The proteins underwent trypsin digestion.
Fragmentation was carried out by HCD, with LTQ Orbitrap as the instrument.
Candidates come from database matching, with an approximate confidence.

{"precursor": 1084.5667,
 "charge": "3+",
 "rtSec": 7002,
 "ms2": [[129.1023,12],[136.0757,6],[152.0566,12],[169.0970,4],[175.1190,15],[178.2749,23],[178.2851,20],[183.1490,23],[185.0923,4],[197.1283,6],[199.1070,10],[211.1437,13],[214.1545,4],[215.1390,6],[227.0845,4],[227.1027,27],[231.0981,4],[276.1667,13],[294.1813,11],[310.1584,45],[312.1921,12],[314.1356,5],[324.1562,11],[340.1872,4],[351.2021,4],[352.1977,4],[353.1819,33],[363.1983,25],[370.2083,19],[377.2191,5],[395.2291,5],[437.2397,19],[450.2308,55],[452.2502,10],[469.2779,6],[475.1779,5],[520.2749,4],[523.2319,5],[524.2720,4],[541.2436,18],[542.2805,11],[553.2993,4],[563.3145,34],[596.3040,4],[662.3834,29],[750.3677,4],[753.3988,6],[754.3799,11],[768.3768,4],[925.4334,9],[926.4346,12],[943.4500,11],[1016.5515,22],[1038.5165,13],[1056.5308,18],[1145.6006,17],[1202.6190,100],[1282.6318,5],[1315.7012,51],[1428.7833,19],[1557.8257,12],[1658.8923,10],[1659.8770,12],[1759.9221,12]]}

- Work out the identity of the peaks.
  y_1 (175.1190), internal-IP-28 (183.1490), internal-IT-18 (197.1283), internal-PE-28 (199.1070), internal-IP (211.1437), a_2 (214.1545), internal-IT (215.1390), internal-PE (227.1027), internal-TE (231.0981), y_2 (276.1667), internal-PIT-18 (294.1813), internal-PIT (312.1921), internal-PEP (324.1562), internal-IPE (340.1872), b_3-18 (352.1977), b_3-17 (353.1819), y_3 (363.1983), b_3 (370.2083), internal-IPEP (437.2397), y_4 (450.2308), b_4-17 (452.2502), b_4 (469.2779), internal-GEK(bio)-18 (523.2319), internal-GEK(bio) (541.2436), internal-PITTE (542.2805), b_5-17 (553.2993), y_5 (563.3145), y_6 (662.3834), b_7-17 (754.3799), b_9-18 (925.4334), b_9 (943.4500), y_7 (1016.5515), b_10-18 (1038.5165), b_10 (1056.5308), y_8 (1145.6006), y_9 (1202.6190), b_12 (1282.6318), y_10 (1315.7012), y_11 (1428.7833), y_12 (1557.8257), y_13 (1658.8923), y_14 (1759.9221)

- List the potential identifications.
  QLQVTNSGDIPEPITTEILGEK(bio)VLSSTR
How sure: 0.90

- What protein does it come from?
  Proliferation marker protein Ki-67 (Mki67, E9PVX6), residues 727 to 754.

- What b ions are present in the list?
  b3, b4, b9, b10 and b12.

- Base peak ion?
  What appears at m/z 1202.6190 is y_9, namely the last 9 residues (GEKVLSSTR), charge 1+.